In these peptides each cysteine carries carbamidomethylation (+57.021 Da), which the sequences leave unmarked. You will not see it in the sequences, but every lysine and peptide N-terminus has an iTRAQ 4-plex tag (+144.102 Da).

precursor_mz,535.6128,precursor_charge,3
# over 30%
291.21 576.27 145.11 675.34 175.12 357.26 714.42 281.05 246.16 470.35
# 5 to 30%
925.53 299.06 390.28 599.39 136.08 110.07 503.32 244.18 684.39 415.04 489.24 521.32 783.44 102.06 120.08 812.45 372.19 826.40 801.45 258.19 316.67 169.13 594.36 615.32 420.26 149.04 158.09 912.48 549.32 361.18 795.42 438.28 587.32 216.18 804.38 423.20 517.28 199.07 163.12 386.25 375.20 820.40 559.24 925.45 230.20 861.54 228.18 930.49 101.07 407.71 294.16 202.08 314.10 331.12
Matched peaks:
y1 +R 175.12
y2 +A 246.16
y3 +E 375.20
y4 +N 489.24
y5 +S 576.27
y6 +V 675.34
y7 +E 804.38
b1 +V 244.18
b2 +I 357.26
b3 +L 470.35
b4 +E 599.39
b5 +D 714.42
b6 +S 801.45
b7 +E 930.49
y1-NH3 158.09
y5-NH3 559.24
b6-H2O 783.44
b7-H2O 912.48
a1 216.18
internal SNE 331.12
immonium E 102.06
tag ion 145.11
Likeliest peptide: VILEDSEVSNEAR
How sure: confident, 99%
Lower-ranked matches: none
Precursor error: -0.6 ppm | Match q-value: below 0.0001

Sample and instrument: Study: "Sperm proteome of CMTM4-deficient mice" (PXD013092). Sample from Mus musculus. Sample details: material: sperm; itraq mix: Cmtm4 knockout and wild type. Digestion: trypsin. The instrument used was Q Exactive.